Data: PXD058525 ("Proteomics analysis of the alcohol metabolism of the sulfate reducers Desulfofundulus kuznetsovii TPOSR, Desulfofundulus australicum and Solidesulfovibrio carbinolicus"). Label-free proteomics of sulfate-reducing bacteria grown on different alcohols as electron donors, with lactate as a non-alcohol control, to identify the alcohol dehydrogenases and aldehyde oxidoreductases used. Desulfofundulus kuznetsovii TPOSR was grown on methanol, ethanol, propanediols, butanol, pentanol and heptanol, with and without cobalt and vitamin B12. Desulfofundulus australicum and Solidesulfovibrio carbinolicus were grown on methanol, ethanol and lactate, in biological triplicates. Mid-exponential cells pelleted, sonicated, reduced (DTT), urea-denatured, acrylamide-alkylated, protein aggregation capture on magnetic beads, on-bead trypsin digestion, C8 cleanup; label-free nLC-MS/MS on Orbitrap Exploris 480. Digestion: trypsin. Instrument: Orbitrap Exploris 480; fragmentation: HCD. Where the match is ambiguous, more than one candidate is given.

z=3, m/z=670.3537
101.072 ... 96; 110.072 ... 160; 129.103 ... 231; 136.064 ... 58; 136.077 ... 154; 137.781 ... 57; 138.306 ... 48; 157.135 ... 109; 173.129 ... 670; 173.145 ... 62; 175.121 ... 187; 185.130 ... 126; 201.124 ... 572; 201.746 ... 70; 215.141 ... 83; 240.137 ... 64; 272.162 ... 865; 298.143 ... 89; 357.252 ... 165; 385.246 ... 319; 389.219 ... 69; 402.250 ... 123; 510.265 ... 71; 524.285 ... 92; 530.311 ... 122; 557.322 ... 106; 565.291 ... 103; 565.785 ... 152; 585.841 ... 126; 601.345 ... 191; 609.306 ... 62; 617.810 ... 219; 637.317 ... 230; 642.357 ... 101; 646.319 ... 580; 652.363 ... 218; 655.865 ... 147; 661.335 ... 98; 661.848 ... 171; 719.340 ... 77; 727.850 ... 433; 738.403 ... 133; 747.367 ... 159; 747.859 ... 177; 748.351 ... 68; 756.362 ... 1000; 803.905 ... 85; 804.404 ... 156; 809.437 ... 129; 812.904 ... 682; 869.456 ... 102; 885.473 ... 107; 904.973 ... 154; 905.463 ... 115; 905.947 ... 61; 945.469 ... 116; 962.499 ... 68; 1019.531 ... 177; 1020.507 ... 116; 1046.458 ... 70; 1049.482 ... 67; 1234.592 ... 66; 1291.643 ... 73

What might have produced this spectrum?
1. TVAIIGYGSQGH(ox)AHAQNLR, probability 90%

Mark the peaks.
175.121 y1 | 402.250 y3 | 530.311 y4 | 601.345 y5 | 738.403 y6 | 809.437 y7 | 962.499 y8 | 1019.531 y9 | 510.265 y9²⁺ | 1234.592 y11 | 617.810 y11²⁺ | 1291.643 y12 | 646.319 y12²⁺ | 727.850 y13²⁺ | 756.362 y14²⁺ | 812.904 y15²⁺ | 869.456 y16²⁺ | 904.973 y17²⁺ | 201.124 b2 | 272.162 b3 | 385.246 b4 | 804.404 b16²⁺ | 945.469 y8-NH3 | 565.785 y10-NH3²⁺ | 609.306 y11-NH3²⁺ | 637.317 y12-H2O²⁺ | 719.340 y13-NH3²⁺ | 747.367 y14-H2O²⁺ | 747.859 y14-NH3²⁺ | 803.905 y15-H2O²⁺ | 173.129 a2 | 357.252 a4 | 157.135 internal-AI-CO | 185.130 internal-AI | 101.072 immonium Q | 110.072 immonium H | 136.077 immonium Y

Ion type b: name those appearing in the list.
b2, b3, b4 and b16.

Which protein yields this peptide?
Ketol-acid reductoisomerase (NADP(+)) (ilvC, A0A4P6I1G9, Solidesulfovibrio carbinolicus), residues 18 to 36.

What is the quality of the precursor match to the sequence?
Theory gives m/z 670.3486; the error is then +7.7 ppm.

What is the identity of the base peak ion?
At m/z 756.362: y14²⁺, corresponding to the last 14 residues (GYGSQGHAHAQNLR), charge 2+.